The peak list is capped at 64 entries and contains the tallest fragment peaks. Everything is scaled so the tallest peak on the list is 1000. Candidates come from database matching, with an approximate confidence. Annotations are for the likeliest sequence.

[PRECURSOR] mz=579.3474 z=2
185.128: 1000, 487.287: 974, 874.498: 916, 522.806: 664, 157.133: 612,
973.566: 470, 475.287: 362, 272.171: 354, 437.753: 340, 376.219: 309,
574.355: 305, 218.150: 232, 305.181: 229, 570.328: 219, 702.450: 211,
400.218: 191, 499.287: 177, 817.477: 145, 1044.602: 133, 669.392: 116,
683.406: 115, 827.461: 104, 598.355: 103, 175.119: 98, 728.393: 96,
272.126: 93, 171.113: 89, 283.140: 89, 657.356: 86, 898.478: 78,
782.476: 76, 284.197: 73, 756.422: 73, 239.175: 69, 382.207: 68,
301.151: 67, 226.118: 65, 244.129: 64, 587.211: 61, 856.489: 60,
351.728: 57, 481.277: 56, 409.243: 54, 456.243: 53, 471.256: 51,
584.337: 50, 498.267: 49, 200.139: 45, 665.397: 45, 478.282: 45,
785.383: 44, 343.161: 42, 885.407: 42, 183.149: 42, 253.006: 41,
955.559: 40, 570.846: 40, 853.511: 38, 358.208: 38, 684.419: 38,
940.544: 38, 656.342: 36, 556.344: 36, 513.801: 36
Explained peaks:
- y2 +AK, 218.15
- y3 +S, 305.18
- y4 +A, 376.22
- y5 +V, 475.29
- y6 +V, 574.36
- y7 +K, 702.45
- y7 2+, 351.73
- y8 +D, 817.48
- y8 2+, 409.24
- y9 +G, 874.50
- y9 2+, 437.75
- y10 +V, 973.57
- y10 2+, 487.29
- y11 +A, 1044.60
- y11 2+, 522.81
- b2 +LA, 185.13
- b3 +V, 284.20
- b5 +GD, 456.24
- b6 +K, 584.34
- b7 +V, 683.41
- b8 +V, 782.48
- b9 +A, 853.51
- b10 +S, 940.54
- y2-H2O, 200.14
- y4-H2O, 358.21
- y6-H2O, 556.34
- y9-H2O, 856.49
- y10-H2O, 955.56
- y10-H2O 2+, 478.28
- y11-H2O 2+, 513.80
- b7-H2O, 665.40
- a2, 157.13
- int AV, 171.11
- int DK, 244.13
- int VGD, 272.13
- int GDK, 301.15
- int AVGD, 343.16
- int VGDK, 400.22
Candidate: LAVGDKVVASAK, probability 0.99
Monoisotopic mass: 1156.6816 Da
Mass error: -1.1 ppm
Matched intensity: 78%
Organism: Ruegeria pomeroyi
Precursor neutral mass: 1156.680 Da
Order taken from the database: A11-K12

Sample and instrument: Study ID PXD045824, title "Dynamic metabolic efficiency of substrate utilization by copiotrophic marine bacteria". Species listed for the study: Alteromonas macleodii and Ruegeria pomeroyi DSS-3. Experimental condition: strain: DSS-3; material: cells; medium: acetate. The proteins were cleaved with trypsin. Analysis was carried out on Orbitrap Fusion.